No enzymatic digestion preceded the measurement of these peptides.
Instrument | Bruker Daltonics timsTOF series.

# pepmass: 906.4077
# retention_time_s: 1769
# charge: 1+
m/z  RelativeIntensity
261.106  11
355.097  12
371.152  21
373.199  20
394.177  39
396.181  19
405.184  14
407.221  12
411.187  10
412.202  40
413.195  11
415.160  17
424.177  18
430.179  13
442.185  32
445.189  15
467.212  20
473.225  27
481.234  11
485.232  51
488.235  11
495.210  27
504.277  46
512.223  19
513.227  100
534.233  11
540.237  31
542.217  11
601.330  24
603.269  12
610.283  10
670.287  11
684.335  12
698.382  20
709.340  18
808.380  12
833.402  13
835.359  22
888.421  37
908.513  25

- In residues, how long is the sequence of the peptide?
  It contains 9 residues.

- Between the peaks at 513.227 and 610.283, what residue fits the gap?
  The gap amounts to 97.056; the matching residue is proline (P) at residue mass 97.053.

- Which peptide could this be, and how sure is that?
  APSADAPMF [very likely]

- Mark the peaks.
  int PSAD = 371.152 | y3+ = 394.177 | int DAPM = 415.160 | b5-H2O+ = 424.177 | int PSADA = 442.185 | a6+ = 485.232 | b6+ = 513.227 | b7+ = 610.283 | y8+ = 835.359

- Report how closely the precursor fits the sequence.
  +5.6 ppm, based on a calculated m/z of 906.4026.

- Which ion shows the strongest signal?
  At m/z 513.227 the ion is b6+, which denotes the first 6 residues (APSADA), charge 1+.